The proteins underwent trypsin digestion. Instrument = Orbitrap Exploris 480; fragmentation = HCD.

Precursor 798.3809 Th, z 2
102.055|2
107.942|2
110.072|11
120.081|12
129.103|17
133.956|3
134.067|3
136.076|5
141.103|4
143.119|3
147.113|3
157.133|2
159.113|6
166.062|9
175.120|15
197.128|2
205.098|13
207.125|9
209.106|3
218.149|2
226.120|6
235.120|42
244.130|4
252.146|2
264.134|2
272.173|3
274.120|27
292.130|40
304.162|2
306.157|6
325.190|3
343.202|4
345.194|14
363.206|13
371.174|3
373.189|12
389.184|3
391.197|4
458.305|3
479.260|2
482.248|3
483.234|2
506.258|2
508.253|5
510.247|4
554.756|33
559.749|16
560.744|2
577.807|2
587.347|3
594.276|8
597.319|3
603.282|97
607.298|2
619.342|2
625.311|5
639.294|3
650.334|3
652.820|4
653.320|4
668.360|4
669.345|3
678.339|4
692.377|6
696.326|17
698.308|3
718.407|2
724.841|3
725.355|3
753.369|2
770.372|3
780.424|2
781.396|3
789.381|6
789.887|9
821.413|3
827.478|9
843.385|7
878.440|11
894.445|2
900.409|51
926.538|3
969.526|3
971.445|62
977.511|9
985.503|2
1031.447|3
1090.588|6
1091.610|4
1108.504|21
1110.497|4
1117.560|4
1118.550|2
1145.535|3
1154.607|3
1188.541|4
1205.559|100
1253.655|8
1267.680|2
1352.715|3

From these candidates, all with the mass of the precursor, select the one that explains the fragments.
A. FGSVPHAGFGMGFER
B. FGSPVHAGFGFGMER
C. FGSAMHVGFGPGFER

A
Tally of matched b and y ions: 18 for A, 16 for B and 9 for C.

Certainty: secure, 99%
Labelled peaks: 1205.559 -> y11, 603.282 -> y11 2+, 971.445 -> y9, 900.409 -> y8, 235.120 -> internal-PH, 292.130 -> b3, 554.756 -> y10 2+, 274.120 -> b3-H2O, 1108.504 -> y10, 175.120 -> y1, 205.098 -> b2, 363.206 -> a4, 373.189 -> b4-H2O, 120.081 -> Imm-F, 110.072 -> Imm-H, 789.887 -> precursor-H2O 2+ 13C, 207.125 -> internal-PH-CO, 594.276 -> y11-H2O 2+, 843.385 -> y7, 306.157 -> internal-PHA, 789.381 -> precursor-H2O 2+, 226.120 -> internal-GSV-H2O, 508.253 -> y4, 625.311 -> b6, 653.320 -> y12 2+ 13C, 244.130 -> internal-GSV, 510.247 -> internal-PHAGF, 678.339 -> b7-H2O, 1188.541 -> y11-NH3, 391.197 -> b4, 652.820 -> y12 2+, 597.319 -> a6, 209.106 -> internal-HA, 724.841 -> y14 2+, 639.294 -> y5, 607.298 -> b6-H2O, 102.055 -> Imm-E, 264.134 -> a3, 197.128 -> internal-VP, 304.162 -> y2, 753.369 -> b8